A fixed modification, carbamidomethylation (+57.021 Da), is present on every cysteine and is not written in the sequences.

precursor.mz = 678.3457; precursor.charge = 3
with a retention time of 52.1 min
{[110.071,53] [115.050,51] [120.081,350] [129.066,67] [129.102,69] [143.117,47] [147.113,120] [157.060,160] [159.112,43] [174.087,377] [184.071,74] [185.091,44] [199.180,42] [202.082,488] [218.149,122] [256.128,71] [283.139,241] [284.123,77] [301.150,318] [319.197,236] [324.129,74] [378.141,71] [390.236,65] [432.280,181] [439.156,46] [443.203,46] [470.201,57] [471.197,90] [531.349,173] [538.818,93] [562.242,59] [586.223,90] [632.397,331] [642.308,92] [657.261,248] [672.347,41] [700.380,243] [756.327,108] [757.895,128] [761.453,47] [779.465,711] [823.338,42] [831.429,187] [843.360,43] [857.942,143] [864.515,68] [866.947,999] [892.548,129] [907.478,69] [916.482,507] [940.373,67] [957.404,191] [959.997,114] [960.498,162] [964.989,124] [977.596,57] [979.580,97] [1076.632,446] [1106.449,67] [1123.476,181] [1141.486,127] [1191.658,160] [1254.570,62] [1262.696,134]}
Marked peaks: y1 +K (147.113) | y2 +A (218.149) | y3 +T (319.197) | y4 +L (432.280) | y5 +V (531.349) | y6 +T (632.397) | y7 +F (779.465) | y7^2 (390.236) | y8 +I (892.548) | y9 +S (979.580) | y10 +P (1076.632) | y10^2 (538.818) | y11 +D (1191.658) | y12 +A (1262.696) | y13^2 +H (700.380) | y14^2 +D (757.895) | y15^2 +F (831.429) | y16^2 +A (866.947) | y17^2 +V (916.482) | y18^2 +S (959.997) | b2 +NS (202.082) | b3 +V (301.150) | b9 (957.404) | b11 +PS (1141.486) | b12 +I (1254.570) | y1-H2O (129.102) | y7-H2O (761.453) | y17-H2O^2 (907.478) | b2-H2O (184.071) | b3-H2O (283.139) | b3-NH3 (284.123) | b9-NH3 (940.373) | b9-H2O^2 (470.201) | b11-H2O (1123.476) | b11-H2O^2 (562.242) | a2 (174.087) | prec-H2O^3 (672.347) | internal-PS (185.091) | internal-DHA (324.129) | internal-DHAD (439.156) | internal-AFDH (471.197) | immonium H (110.071) | immonium F (120.081) | y18^2 13C (960.498)
Possible identities: {"NSVAFDHADPSIFTVLTAK": "99%"}
PTMs: none
Chemical formula: C92H141N23O29
Intensity explained: 84%
Protein match: Homogentisate 1,2-dioxygenase (HGD, Q93099)
Protein positions: 286-304
Organism: Homo sapiens
Observed mass: 2032.015 Da
Order not shown by the fragments: none

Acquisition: The sample comes from Homo sapiens. Sample conditions: clinical group: histologically normal; time: adult; material: liver; extract: basic reversed-phase peptide fractionation; method: basic reversed-phase fractionation, LTQ Orbitrap Velos; fraction: 16. Fragmentation used: HCD.